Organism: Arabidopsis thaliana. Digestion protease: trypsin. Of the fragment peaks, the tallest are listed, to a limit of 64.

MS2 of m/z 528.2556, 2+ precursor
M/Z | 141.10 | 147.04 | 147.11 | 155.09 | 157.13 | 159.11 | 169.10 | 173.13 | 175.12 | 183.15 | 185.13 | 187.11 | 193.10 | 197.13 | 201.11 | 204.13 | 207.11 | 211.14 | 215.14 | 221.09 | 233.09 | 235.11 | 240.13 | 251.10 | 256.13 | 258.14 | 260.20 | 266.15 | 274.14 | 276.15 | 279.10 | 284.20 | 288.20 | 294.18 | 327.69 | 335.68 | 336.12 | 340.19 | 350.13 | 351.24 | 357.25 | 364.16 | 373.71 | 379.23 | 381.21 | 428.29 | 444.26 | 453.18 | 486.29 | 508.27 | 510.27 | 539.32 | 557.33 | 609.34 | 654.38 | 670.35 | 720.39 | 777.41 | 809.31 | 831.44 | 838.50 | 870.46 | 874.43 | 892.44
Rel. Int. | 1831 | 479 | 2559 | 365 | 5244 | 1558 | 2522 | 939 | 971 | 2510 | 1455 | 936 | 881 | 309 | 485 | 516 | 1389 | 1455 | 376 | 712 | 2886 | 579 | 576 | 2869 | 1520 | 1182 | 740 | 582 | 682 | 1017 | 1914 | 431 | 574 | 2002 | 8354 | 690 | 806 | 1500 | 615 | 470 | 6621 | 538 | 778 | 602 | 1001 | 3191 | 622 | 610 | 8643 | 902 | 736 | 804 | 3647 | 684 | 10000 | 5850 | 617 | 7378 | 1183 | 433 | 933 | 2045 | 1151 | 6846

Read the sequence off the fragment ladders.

Given a precursor m/z of 528.2556 and a charge of 2+, the neutral mass equals 1054.497 Da.

In the y series, reading runs from the C-terminus and begins at water plus a proton (19.018):
y1 147.11: +128.09 = K
y2 260.20: +113.09 = L/I
y3 357.25: +97.05 = P
y4 428.29: +71.04 = A
y5 557.33: +129.04 = E
y6 720.39: +163.06 = Y
y7 777.41: +57.02 = G
y8 892.44: +115.03 = D
Step from the final y ion to the whole peptide (MH+): 163.06 = Y

b ions: N-terminus first, starting mass one proton (1.007):
b2 279.10: +278.09 = a mass that would fit D + Y, or F + M, or M + M(+15.99)
b3 336.12: +57.02 = G

For the matched peptide, YDGYEAPIK, the calculated mass is 1054.497 Da. Caveat: nothing in these steps tells L from I.

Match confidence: 0.99
Assignments: 147.11 -> y1, 251.10 -> a2, 260.20 -> y2, 279.10 -> b2, 336.12 -> b3, 350.13 -> internal GYE, 357.25 -> y3, 428.29 -> y4, 539.32 -> y5-H2O, 557.33 -> y5, 720.39 -> y6, 777.41 -> y7, 874.43 -> y8-H2O, 892.44 -> y8
Probable co-eluting peptide: SVSIPETPAR, 2+, precursor 528.79. Ions: 175.12 -> y1, 187.11 -> b2, 274.14 -> b3, 444.26 -> y4, 670.35 -> y6, 870.46 -> y8